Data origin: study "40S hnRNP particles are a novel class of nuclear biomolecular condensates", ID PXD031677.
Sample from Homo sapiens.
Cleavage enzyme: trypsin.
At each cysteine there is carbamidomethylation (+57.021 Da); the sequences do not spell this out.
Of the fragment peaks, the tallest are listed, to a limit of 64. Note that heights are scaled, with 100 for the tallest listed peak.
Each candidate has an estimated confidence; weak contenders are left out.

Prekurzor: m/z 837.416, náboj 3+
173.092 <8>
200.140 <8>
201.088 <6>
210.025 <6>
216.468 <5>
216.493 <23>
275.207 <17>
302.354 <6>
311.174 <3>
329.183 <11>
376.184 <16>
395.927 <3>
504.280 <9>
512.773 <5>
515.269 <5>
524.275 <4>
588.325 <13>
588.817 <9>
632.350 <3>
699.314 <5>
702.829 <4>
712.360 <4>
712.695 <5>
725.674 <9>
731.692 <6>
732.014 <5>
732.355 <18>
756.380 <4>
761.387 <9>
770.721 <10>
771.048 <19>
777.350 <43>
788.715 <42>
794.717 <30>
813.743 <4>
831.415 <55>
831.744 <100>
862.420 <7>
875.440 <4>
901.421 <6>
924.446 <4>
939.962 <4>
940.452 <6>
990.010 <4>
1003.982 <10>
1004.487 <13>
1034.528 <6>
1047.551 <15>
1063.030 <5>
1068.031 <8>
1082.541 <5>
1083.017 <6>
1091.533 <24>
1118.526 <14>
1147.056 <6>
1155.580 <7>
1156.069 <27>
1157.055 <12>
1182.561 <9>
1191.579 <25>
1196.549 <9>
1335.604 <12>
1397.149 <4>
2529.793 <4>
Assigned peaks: 376.184 -> y4, 504.280 -> y5, 761.387 -> y7, 862.420 -> y8, 1047.551 -> y10, 524.275 -> y10(2+), 1034.528 -> y23(2+), 1063.030 -> y24(2+), 1091.533 -> y25(2+), 1156.069 -> y26(2+), 1191.579 -> y27(2+), 794.717 -> y27(3+), 200.140 -> b2, 329.183 -> b3, 732.355 -> b18(2+), 875.440 -> b21(2+), 939.962 -> b22(2+), 1003.982 -> b23(2+), 1068.031 -> b24(2+), 1182.561 -> b27(2+), 515.269 -> y10-18(2+), 756.380 -> y16-18(2+), 940.452 -> y20-17(2+), 1082.541 -> y25-18(2+), 1083.017 -> y25-17(2+), 1147.056 -> y26-18(2+), 311.174 -> b3-18, 831.415 -> precursor-18(3+), 831.744 -> precursor-17(3+), 173.092 -> int(AE-28), 201.088 -> int(AE), 1004.487 -> b23(2+) iso1
Possible identities:
1. KAEGGGGGGRPGAPAAGDGKTEQKGGDK (probable)
Theoretical neutral mass: 2509.2269 Da; Explained intensity: 59%; Protein: Heterogeneous nuclear ribonucleoprotein U (HNRNPU, Q00839); Taxon: Homo sapiens; Observed mass: 2509.226 Da